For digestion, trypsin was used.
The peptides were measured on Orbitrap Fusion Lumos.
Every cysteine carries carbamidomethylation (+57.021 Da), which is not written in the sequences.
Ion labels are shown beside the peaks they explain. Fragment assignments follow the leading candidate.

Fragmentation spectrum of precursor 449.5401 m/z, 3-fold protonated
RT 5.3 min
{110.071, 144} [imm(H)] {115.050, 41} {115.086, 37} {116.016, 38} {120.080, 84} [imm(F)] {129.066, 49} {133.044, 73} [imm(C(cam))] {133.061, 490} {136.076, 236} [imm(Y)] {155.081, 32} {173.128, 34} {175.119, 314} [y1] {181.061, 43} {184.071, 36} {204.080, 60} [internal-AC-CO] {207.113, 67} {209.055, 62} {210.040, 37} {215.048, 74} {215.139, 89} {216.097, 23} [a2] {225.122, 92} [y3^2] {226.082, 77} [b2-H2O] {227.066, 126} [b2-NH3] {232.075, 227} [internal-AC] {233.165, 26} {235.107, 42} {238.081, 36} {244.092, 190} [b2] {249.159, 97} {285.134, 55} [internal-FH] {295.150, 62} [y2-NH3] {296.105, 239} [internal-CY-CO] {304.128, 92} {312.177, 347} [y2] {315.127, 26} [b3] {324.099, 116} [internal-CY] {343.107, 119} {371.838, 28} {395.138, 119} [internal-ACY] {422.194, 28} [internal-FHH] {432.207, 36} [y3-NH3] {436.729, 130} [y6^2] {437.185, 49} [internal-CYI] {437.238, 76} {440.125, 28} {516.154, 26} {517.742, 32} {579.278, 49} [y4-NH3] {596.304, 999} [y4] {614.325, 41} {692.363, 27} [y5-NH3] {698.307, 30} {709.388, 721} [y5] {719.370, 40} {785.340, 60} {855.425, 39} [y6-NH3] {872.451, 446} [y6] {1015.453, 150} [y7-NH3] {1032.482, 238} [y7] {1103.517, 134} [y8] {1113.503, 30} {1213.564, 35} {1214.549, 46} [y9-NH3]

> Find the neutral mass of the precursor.
1345.598 Da, where the mass equals 3 times (m/z − 1.00728).

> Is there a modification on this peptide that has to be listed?
No, none to report.

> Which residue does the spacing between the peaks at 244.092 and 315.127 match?
The residue mass of alanine (A) is 71.037, which matches the gap of 71.035.

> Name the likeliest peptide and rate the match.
{"DQACYIFHHR": "99%"}

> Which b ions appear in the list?
b2 and b3.

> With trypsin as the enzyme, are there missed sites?
It has none.

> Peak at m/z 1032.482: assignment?
The m/z 1032.482 peak is y7, meaning the last 7 residues (CYIFHHR), charge 1+.